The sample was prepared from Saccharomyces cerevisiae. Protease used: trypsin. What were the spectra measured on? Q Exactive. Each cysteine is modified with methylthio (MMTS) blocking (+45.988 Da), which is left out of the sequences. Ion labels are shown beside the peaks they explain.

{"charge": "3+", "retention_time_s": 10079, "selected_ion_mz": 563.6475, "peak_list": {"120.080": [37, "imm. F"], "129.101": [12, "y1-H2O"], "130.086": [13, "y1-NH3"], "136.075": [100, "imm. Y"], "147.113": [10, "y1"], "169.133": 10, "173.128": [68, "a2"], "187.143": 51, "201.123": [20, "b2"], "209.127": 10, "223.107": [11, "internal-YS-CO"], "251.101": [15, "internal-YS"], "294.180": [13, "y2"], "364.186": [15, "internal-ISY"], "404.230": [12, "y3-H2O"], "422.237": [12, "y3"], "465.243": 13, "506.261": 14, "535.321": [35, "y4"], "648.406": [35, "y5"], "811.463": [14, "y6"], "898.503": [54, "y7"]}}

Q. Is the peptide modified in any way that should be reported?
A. No.

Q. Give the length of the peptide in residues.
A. Residue count: 15.

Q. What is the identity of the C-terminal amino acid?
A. K (lysine).

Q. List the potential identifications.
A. SLAGYSVISYLLQFK
Reliability: secure
Also possible: none close

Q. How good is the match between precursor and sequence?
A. The calculated m/z equals 563.6468; accordingly, the error equals +1.3 ppm.